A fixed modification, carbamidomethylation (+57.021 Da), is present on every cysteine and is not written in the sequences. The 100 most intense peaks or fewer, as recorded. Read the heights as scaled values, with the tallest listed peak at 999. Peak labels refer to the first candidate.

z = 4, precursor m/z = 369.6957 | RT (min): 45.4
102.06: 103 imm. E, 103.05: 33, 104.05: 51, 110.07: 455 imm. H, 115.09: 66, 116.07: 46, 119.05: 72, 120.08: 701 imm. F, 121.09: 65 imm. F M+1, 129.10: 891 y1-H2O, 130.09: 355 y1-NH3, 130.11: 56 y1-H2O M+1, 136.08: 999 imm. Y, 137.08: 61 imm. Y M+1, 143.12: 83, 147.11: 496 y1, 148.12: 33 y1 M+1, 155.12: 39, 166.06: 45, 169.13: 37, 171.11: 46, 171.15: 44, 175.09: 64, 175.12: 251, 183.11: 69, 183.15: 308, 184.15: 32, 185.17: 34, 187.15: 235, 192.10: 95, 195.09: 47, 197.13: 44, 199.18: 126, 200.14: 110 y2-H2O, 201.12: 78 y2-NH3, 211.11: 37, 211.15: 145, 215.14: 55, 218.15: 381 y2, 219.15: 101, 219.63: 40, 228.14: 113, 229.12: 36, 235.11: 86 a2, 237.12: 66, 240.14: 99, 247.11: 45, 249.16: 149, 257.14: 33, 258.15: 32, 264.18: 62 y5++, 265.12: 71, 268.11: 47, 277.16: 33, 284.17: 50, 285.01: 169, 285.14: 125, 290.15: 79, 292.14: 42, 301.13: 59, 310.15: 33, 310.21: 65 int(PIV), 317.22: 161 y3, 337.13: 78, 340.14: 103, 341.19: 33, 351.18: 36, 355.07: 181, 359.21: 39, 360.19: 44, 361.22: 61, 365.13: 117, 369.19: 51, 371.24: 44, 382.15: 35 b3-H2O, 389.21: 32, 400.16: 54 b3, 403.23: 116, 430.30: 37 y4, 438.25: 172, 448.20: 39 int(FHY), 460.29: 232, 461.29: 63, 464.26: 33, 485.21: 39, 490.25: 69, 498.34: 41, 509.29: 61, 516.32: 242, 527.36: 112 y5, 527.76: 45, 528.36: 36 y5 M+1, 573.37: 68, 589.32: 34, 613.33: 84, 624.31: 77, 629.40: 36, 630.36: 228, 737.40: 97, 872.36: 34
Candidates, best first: {"DFHYEEKPIVAK": "99%"}
Modified residues: none
Monoisotopic mass: 1474.7456 Da
Bond coverage: 6 of 11
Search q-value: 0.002
Source protein: SEC14 cytosolic factor (SEC14, P46250)
Location: 94-105
Species: Candida albicans
Measured neutral mass: 1474.754 Da

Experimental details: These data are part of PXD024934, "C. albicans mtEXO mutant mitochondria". Sample species: Candida albicans. Enzymatic digestion was performed using trypsin. The mass spectrometer used was LTQ Orbitrap Elite, with HCD as the fragmentation method.